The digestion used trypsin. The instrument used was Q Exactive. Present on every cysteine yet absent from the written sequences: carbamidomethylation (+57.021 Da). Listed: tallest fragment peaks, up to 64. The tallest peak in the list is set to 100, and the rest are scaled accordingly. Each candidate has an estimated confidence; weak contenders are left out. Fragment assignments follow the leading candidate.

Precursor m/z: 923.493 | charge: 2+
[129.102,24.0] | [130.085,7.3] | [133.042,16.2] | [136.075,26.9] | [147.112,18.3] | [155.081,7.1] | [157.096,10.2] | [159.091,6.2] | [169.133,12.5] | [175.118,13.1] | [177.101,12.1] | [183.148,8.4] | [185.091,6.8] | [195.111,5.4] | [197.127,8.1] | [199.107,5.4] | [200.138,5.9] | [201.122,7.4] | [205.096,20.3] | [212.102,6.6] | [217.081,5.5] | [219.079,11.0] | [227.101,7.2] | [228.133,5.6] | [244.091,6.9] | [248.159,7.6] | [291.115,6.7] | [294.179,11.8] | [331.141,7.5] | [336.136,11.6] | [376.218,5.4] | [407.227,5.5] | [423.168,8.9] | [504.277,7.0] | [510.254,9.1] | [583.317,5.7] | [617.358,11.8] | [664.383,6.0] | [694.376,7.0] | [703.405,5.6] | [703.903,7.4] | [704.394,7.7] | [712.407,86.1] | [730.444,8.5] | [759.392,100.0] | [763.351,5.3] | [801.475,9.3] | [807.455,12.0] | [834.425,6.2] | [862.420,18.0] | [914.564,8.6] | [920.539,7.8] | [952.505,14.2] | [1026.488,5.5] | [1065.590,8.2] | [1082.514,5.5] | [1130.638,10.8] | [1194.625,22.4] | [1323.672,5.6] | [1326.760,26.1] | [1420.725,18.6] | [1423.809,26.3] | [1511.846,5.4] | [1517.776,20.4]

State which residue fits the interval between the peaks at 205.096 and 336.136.
Taking the difference yields 131.040, in agreement with methionine (M), residue mass 131.040.

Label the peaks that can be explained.
- 129.102: y1-H2O
- 130.085: y1-NH3
- 147.112: y1
- 177.101: a2
- 205.096: b2
- 248.159: y2
- 294.179: PPV internal
- 336.136: b3
- 376.218: y3
- 423.168: b4
- 504.277: y4
- 510.254: PPVTD internal
- 617.358: y5
- 703.405: y13-H2O(2+)
- 703.903: y13-H2O(2+) isotope
- 712.407: y13(2+)
- 730.444: y6
- 801.475: y7
- 914.564: y8
- 1130.638: y10
- 1326.760: y12
- 1423.809: y13

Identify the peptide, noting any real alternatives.
GFMSPPVTDIALLQQTK (almost certain, 99%)

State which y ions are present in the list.
y1, y2, y3, y4, y5, y6, y7, y8, y10, y12 and y13.